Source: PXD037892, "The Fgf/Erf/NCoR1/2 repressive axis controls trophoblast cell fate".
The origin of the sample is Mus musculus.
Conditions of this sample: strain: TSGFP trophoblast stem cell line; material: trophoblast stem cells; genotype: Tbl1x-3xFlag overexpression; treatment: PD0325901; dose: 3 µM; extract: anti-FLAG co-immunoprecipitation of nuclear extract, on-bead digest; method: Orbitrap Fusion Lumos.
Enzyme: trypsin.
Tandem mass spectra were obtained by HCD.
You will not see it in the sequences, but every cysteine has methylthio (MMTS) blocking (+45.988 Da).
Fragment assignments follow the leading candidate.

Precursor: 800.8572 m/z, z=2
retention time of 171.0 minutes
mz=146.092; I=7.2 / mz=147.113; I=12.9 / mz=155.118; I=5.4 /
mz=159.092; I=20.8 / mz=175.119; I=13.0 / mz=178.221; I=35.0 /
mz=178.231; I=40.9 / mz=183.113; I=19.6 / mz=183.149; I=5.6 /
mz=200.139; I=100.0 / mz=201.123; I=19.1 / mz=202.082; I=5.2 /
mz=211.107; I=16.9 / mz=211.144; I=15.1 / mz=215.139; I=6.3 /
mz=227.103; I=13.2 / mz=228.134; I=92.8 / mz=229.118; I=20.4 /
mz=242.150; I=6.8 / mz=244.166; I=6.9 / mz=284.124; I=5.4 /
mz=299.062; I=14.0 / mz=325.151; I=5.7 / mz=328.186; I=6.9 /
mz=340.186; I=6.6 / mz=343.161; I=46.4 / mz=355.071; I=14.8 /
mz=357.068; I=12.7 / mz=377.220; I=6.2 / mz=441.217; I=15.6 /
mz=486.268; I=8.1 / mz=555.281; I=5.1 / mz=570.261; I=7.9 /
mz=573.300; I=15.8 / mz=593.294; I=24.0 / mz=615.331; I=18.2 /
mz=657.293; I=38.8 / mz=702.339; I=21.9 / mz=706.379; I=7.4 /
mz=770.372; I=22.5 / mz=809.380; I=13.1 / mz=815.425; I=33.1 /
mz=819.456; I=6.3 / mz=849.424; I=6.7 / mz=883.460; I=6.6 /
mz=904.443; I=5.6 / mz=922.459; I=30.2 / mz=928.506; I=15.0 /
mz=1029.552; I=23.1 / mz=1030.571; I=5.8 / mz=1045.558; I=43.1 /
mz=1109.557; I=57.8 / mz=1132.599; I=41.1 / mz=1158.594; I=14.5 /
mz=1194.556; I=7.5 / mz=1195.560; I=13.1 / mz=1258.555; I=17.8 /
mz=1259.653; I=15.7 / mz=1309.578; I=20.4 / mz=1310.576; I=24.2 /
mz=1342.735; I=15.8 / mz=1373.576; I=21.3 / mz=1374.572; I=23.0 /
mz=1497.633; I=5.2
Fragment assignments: 147.113: y1; 441.217: y3; 570.261: y4; 657.293: y5; 770.372: y6; 883.460: y7; 1109.557: y9; 555.281: y9++; 1258.555: y10; 1373.576: y11; 228.134: b2; 343.161: b3; 377.220: y3-CH4SO; 593.294: y5-CH4SO; 706.379: y6-CH4SO; 1045.558: y9-CH4SO; 1194.556: y10-CH4SO; 1309.578: y11-CH4SO; 211.107: b2-NH3; 325.151: b3-H2O; 200.139: a2; 340.186: int PEL; 1310.576: y11-CH4SO isotope; 1374.572: y11 isotope
Putative peptide: NLDCPELISEFM(ox)K (confident)
Precursor error: +1.0 ppm
Protein match: Chromobox protein homolog 5 (Cbx5, Q61686)
Position in protein: 56-68
Measured neutral mass: 1599.700 Da
Order taken from the database: N1-L2, P5-E6, F11-M12